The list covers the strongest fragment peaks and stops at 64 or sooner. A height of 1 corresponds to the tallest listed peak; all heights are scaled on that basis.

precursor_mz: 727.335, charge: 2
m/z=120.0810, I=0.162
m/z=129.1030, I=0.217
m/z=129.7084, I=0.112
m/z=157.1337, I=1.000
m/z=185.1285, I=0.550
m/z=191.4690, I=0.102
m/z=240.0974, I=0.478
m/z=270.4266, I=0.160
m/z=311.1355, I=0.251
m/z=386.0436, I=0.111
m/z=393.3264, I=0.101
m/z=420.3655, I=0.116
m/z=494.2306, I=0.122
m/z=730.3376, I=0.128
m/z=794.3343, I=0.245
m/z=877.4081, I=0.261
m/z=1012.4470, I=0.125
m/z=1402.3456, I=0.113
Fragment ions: 120.0810 Imm-F, 129.1030 y1-18, 157.1337 a2, 185.1285 b2, 494.2306 y4, 730.3376 y7-64, 794.3343 y7, 877.4081 y8-64, 1012.4470 y9
Candidates:
1) AIEQAFGNEM(ox)AEK - 90%
Mods: oxidation on M10 | Matched intensity: 65% | Bond coverage: 4 of 12 | From protein: CRISPR system Cmr endoribonuclease Cmr4 (cmr4, Q8U1S9) | Observed mass: 1452.655 Da | Stretches of unproven order: A1-I2, E3-Q4, A5-F6, G7-E9, M10-K13

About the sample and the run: The sample was prepared from Pyrococcus furiosus. Experimental condition: material: His-tag affinity eluate from cell lysate; genotype: His-tagged rpoD (RNA polymerase subunit D); treatment: pulldown bait: His-tagged RNA polymerase; time: 12 hours growth; medium: half-strength SME with yeast extract, peptone, pyruvate; setting: 95 °C, anaerobic. Enzyme: trypsin. The spectra were recorded on Q Exactive HF.